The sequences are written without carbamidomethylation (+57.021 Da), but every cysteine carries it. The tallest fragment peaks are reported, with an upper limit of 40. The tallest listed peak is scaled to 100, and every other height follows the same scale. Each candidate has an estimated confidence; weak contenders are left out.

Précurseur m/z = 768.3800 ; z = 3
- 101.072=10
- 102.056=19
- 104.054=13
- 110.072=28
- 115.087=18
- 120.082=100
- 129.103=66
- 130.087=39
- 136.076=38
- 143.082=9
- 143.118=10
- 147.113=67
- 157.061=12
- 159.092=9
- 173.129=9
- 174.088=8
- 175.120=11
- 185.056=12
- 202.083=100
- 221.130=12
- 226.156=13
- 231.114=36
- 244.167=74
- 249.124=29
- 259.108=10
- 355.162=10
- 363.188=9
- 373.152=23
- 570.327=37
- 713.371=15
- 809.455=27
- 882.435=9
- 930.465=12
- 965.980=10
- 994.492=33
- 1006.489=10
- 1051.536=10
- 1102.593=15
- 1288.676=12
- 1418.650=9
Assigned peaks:
147.113 → y1
244.167 → y2
570.327 → y6
1102.593 → y10
1288.676 → y11
713.371 → y12^2
930.465 → y16^2
965.980 → y17^2
994.492 → y18^2
202.083 → b2
129.103 → y1-18
130.087 → y1-17
226.156 → y2-18
185.056 → b2-17
355.162 → b4-17
174.088 → a2
101.072 → immonium Q
110.072 → immonium H
136.076 → immonium Y
159.092 → immonium W
Match: SNIGAGYDVHWYQQLPGTAPK via the M+1 peak, highly likely
Modified residues: none | Chemical formula: C105H152N28O31 | Monoisotopic mass: 2301.1178 Da | Bonds covered: 10 of 20 | Measured neutral mass: 2302.118 Da (M+1 peak)

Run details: Origin (species): Homo sapiens. Recorded for this sample: material: blood plasma; clinical group: obesity; extract: undepleted plasma digest. MS2 fragmentation method: HCD.